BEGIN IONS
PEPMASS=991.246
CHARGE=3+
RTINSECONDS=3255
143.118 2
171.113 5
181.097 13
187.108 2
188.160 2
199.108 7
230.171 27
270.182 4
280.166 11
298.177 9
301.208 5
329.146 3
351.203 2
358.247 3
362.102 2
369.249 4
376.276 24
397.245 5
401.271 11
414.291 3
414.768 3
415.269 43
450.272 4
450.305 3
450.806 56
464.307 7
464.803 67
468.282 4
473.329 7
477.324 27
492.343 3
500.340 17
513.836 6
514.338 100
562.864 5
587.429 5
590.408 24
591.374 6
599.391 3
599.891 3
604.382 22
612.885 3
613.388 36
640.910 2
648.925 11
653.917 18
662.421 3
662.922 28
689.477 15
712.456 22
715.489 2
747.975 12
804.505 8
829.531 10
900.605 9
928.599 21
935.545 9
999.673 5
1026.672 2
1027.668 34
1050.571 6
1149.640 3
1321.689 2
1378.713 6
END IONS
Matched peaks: 376.28 is y1 | 477.32 is y2 | 590.41 is y3 | 689.48 is y4 | 804.51 is y5 | 935.55 is y6 | 1050.57 is y7 | 1149.64 is y8 | 1321.69 is y10 | 1378.71 is y11 | 587.43 is b1 | 715.49 is b2 | 358.25 is b2^2 | 829.53 is b3 | 415.27 is b3^2 | 928.60 is b4 | 464.80 is b4^2 | 1027.67 is b5 | 514.34 is b5^2 | 562.86 is b6^2 | 613.39 is b7^2 | 662.92 is b8^2 | 712.46 is b9^2 | 747.98 is b10^2 | 604.38 is b7-18^2 | 653.92 is b8-18^2 | 900.61 is a4 | 999.67 is a5 | 143.12 is internal-VA-28 | 171.11 is internal-VA | 181.10 is internal-PT-18 | 199.11 is internal-PT | 270.18 is internal-VVA | 280.17 is internal-VPT-18 | 298.18 is internal-VPT | 329.15 is internal-VGGD | 362.10 is internal-DMD | 369.25 is internal-VVAV | 397.25 is internal-VVPT | 468.28 is internal-PTVVA | 230.17 is intact tag
Shortlist:
1. (tmt)-K(tmt)QNVVPTVVAVGGDVDMDVLTK(tmt)	99%
Mods: a TMT 6/10/11-plex tag on the N-terminus, a TMT 6/10/11-plex tag on K1 and a TMT 6/10/11-plex tag on K22
Theoretical neutral mass: 2970.7032 Da
Backbone bonds with an ion: 20 of 21
Protein's organism: Mus musculus
Observed mass: 2970.716 Da

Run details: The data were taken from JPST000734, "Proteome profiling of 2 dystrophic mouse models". This sample is of Mus musculus origin. Sample conditions: strain: C57BL/6 background; material: tibialis anterior muscle; health: mixed: healthy and Duchenne muscular dystrophy models; time: 16 weeks of age; multiplexed genotypes: wild type, mdx, mdx52 (3 mice each); fraction: IEF fraction 57. The protease used was trypsin. Instrument: Q Exactive, HCD.